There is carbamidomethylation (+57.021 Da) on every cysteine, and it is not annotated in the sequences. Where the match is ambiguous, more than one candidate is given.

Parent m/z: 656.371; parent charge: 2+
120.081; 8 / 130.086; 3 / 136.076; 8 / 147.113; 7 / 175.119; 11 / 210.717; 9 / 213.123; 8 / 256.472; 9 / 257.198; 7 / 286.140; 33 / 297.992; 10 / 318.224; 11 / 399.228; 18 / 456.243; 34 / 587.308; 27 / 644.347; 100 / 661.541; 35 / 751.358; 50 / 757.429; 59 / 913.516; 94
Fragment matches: 175.119 (y1), 644.347 (y7), 757.429 (y8), 913.516 (y10), 286.140 (b3), 399.228 (b4), 456.243 (b5)
Sequences that fit:
1) (+27.99)-SAVLGVLGGGQLGR, probability 0.40
2) anything else, probability 0.60
Observed mass: 1310.727 Da

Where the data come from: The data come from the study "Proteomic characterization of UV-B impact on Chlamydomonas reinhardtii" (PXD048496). The sample was sourced from Chlamydomonas reinhardtii. Sample conditions: material: cells, membrane-enriched pellet; treatment: UV-B; time: 16 h; medium: High Salt Medium. Proteins were digested with trypsin. Data were collected on Q Exactive HF.